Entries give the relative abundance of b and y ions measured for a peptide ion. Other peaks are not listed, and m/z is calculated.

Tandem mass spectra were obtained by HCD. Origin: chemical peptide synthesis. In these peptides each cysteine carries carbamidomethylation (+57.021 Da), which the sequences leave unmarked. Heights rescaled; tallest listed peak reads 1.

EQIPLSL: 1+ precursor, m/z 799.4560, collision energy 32
219.134|0.15 y2
258.108|0.49 b2
332.218|0.07 y3
371.193|0.08 b3
429.271|1.00 y4
468.245|0.05 b4
542.355|0.10 y5
668.361|0.02 b6

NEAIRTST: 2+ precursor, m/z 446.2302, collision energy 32
120.066|0.12 y1
244.093|0.26 b2
315.130|0.10 b3
428.214|0.07 b4
464.246|0.31 y4
577.330|0.60 y5
648.367|1.00 y6
777.410|0.10 y7

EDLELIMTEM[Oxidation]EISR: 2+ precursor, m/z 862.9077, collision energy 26
175.119|0.04 y1
245.077|0.10 b2
262.151|0.12 y2
358.161|0.16 b3
375.235|0.04 y3
441.205|0.03 y7++
487.203|0.28 b4
504.278|0.04 y4
600.288|0.39 b5
651.313|0.09 y5
713.372|0.18 b6
780.356|0.17 y6
844.412|0.08 b7
881.403|0.47 y7
945.460|0.02 b8
1012.444|1.00 y8
1125.528|0.52 y9
1238.612|0.24 y10
1367.655|0.08 y11

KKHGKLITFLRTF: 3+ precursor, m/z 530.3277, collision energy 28
129.102|0.34 b2++
166.086|0.10 y1
257.197|0.23 b2
267.134|0.03 y2
290.190|0.06 b5++
346.732|0.21 b6++
392.721|0.07 y6++
394.256|0.07 b3
403.274|0.85 b7++
423.235|0.08 y3
449.263|0.05 y7++
451.278|0.03 b4
453.798|0.28 b8++
527.332|0.15 b9++
536.319|0.28 y4
569.853|0.03 y9++
579.373|0.10 b5
583.874|0.04 b10++
598.364|0.09 y10++
661.925|0.02 b11++
666.893|1.00 y11++
683.388|0.44 y5
692.457|0.10 b6
712.448|0.01 b12++
730.940|0.36 y12++
784.435|0.88 y6
805.541|0.07 b7
897.519|0.15 y7
1010.603|0.07 y8
1138.698|0.01 y9
1195.720|0.03 y10

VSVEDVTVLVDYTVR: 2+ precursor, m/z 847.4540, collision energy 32
175.119|0.17 y1
187.108|0.27 b2
274.187|0.06 y2
286.176|0.05 b3
375.235|0.08 y3
415.219|0.12 b4
530.246|0.22 b5
538.298|0.48 y4
629.314|0.04 b6
653.325|0.34 y5
730.362|0.03 b7
752.394|0.41 y6
754.404|0.02 y13++
829.430|0.04 b8
865.478|0.79 y7
964.546|0.45 y8
1065.594|1.00 y9
1164.662|0.25 y10
1279.689|0.28 y11
1408.732|0.21 y12
1507.800|0.02 y13